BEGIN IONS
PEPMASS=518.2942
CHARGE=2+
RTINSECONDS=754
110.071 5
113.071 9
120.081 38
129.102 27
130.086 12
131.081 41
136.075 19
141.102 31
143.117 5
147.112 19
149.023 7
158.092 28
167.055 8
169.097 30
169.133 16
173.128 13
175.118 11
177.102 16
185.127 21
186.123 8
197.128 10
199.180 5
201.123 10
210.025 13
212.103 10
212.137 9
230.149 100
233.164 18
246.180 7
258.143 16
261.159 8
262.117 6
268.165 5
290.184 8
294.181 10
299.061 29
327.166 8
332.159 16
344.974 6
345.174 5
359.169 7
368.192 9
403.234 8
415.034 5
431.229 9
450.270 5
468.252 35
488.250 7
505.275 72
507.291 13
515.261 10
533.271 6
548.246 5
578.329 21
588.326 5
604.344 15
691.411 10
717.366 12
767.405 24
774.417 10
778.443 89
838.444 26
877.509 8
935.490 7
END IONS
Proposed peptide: [Carbamidomethyl]-TVSLAGGFVK
Posterior probability: 0.80
Observed mass: 1034.574 Da
Peaks accounted for: imm. F = 120.081 | y1-H2O = 129.102 | y1-NH3 = 130.086 | a1 = 131.081 | y1 = 147.112 | a2 = 230.149 | y2 = 246.180 | b2 = 258.143 | internal GGF = 262.117 | b3-H2O = 327.166 | b3 = 345.174 | y4 = 450.270 | y5 = 507.291 | y6 = 578.329 | y7 = 691.411 | y8 = 778.443 | y9 = 877.509

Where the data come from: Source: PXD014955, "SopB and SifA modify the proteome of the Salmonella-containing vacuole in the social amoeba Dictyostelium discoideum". Species in the dataset: Dictyostelium discoideum and Salmonella enterica subsp. enterica serovar Typhimurium str. 14028S. Sample details: fraction: gel slice 5. The proteins were cleaved with trypsin. MS2 spectra: HCD, acquired on Q Exactive.